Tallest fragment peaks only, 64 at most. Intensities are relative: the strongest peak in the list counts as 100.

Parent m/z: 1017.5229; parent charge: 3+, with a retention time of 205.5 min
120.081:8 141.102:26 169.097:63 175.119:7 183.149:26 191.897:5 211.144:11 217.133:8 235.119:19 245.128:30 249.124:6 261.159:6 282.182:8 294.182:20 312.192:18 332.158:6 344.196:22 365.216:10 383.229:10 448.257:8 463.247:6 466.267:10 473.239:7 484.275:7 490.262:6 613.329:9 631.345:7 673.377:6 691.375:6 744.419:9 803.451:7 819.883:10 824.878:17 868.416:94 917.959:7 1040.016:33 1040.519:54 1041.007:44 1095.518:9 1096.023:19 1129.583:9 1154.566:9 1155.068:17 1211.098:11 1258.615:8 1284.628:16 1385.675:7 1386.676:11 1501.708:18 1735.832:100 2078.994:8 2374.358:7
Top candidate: APITTFIVEPFVPHDQEYYLSIVSER (0.99)
Calculated monoisotopic mass: 3049.5437 Da
Matched intensity: 82%
Bonds covered: 17 of 25
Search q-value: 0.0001
Stretches of unproven order: A1-P2, V8-E9, P10-F11, L20-I22, V23-E25
Assignments: F immonium at 120.081; a2 at 141.102; b2 at 169.097; y1 at 175.119; int(PI-CO) at 183.149; int(PI) at 211.144; int(PF-CO) at 217.133; int(PH) at 235.119; int(PF) at 245.128; int(TF) at 249.124; int(FI) at 261.159; b3 at 282.182; int(PIT-H2O) at 294.182; int(PIT) at 312.192; int(PFV) at 344.196; b4-H2O at 365.216; b4 at 383.229; b5-H2O at 466.267; y4-NH3 at 473.239; b5 at 484.275; y4 at 490.262; b6-H2O at 613.329; b6 at 631.345; b7 at 744.419; y7 at 803.451; y13^2 at 819.883; y14^2 at 868.416; y15^2 at 917.959; y17^2 at 1040.016; y17^2 13C at 1040.519; y18-H2O^2 at 1095.518; y18-NH3^2 at 1096.023; y9 at 1129.583; y10 at 1258.615; y11 at 1386.676; y12 at 1501.708; y14 at 1735.832; y17 at 2078.994

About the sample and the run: Digestion protease: trypsin. What were the spectra measured on? Q Exactive.